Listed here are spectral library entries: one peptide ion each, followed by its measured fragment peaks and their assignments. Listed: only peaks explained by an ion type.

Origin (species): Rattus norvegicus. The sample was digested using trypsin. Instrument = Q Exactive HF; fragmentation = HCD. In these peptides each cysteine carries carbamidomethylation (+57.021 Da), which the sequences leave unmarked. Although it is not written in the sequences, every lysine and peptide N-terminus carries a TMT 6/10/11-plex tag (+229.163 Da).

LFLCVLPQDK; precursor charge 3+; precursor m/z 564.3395
```text
975.585  12 b6
862.506  45 b5
763.439  56 b4
716.415  100 y4
619.366  24 y3
603.409  22 b3
491.304  33 y2
490.317  15 b2
376.277  86 y1
358.710  37 y4 2+
350.198  12 y4-NH3 2+
343.256  12 b1
230.171  49 intact tag
133.043  21 imm(C(cam))
120.081  58 imm(F)
101.072  16 imm(Q)
```
Confidence: almost certain, 99%

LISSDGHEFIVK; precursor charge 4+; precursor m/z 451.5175
```text
802.457  10 b6
745.426  5 b5
735.497  3 y4
608.313  18 b9 2+
588.429  3 y3
543.372  27 b3
534.780  42 b8 2+
525.359  5 b3-H2O
515.377  6 a3
475.344  32 y2
470.262  14 b7 2+
456.341  10 b2
376.276  100 y1
343.256  22 b1
315.260  6 a1
238.176  4 y2 2+
230.170  23 intact tag
195.087  7 internal GH
167.093  6 internal GH-CO
120.081  26 imm(F)
110.072  100 imm(H)
102.055  6 imm(E)
```
Confidence: almost certain, 99%

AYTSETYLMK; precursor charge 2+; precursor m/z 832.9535
```text
1364.703  6 y9
1289.646  9 b9
1201.647  9 y8
1158.589  7 b8
1100.588  6 y7
1045.511  7 b7
884.508  6 y5
823.960  36 precursor-H2O 2+
781.395  7 b5
620.401  7 y3
507.319  10 y2
464.271  11 b2
376.276  74 y1
301.208  14 b1
273.214  7 a1
230.170  100 intact tag
136.076  7 imm(Y)
102.056  5 imm(E)
```
Confidence: almost certain, 99%

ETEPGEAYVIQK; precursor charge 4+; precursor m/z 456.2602
```text
716.479  3 y4
617.421  15 y3
600.402  3 y3-NH3
540.328  5 y7 2+
504.334  52 y2
487.310  29 y2-NH3
486.320  5 y2-H2O
460.265  3 b2
376.276  100 y1
359.211  7 b1
252.671  2 y2 2+
244.158  7 y2-NH3 2+
230.170  17 intact tag
136.076  2 imm(Y)
101.071  8 imm(Q)
```
Confidence: highly likely, 90%